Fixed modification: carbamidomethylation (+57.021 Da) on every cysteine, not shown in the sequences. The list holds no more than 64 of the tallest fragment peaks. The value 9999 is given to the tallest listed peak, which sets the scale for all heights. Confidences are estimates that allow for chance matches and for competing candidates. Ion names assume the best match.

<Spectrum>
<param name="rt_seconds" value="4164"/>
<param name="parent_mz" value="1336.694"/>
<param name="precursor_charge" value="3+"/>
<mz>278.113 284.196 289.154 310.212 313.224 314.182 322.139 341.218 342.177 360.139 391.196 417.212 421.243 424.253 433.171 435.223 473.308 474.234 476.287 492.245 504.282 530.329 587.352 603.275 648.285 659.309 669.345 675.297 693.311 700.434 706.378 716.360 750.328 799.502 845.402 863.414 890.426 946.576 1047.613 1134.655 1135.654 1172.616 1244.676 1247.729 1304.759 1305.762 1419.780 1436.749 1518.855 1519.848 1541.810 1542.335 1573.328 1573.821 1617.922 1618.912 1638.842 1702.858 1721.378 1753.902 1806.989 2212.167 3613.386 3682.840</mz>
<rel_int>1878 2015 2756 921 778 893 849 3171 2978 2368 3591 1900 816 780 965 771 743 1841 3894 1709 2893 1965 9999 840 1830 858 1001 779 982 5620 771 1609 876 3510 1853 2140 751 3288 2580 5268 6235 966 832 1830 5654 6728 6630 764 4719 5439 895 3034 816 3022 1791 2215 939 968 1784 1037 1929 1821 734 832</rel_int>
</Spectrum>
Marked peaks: 473.308 y_4, 530.329 y_5, 587.352 y_6, 700.434 y_7, 799.502 y_8, 946.576 y_9, 1047.613 y_10, 1134.655 y_11, 1247.729 y_12, 1304.759 y_13, 1419.780 y_14, 1518.855 y_15, 1617.922 y_16, 2212.167 y_22, 1573.328 y_30++, 284.196 b_3, 341.218 b_4, 504.282 b_5, 863.414 b_8, 1172.616 b_11, 716.360 b_7-H2O, 845.402 b_8-H2O, 890.426 b_16-NH3++, 1702.858 b_32-NH3++, 313.224 a_4, 476.287 a_5, 310.212 internal PLV, 322.139 internal GYT, 342.177 internal IGGN, 360.139 internal TEE, 391.196 internal DFK, 435.223 internal LGYT, 659.309 internal PLVSM[+15.9949]D, 1135.654 y_11 isotope, 1305.762 y_13 isotope, 1519.848 y_15 isotope, 1618.912 y_16 isotope
Ranked matches: {"GILGYTEEPLVSM[+15.9949]DFKGTTFSTVVDGLSTFVIGGNLVK": "very high, 99%"}
PTMs: oxidation on M13 | Molecular formula: C182H287N41O58S | Calculated mass: 4007.0489 Da | Intensity explained: 75% | Backbone bonds with an ion: 19 of 37 | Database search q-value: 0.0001 | Source protein: Glyceraldehyde-3-phosphate dehydrogenase (gap, B5Y8H9) | Location: 272-309 | Neutral mass: 4007.060 Da

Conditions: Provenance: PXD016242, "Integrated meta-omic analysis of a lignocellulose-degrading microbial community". Conditions of this sample: organism: SEM1b microbial consortium (Ruminiclostridium thermocellum, Coprothermobacter proteolyticus, Methanothermobacter thermautotrophicus and others); material: cells from culture; medium: spruce cellulose medium; time: 13 h. Proteolytic enzyme: trypsin. Which instrument and fragmentation? Q Exactive and HCD.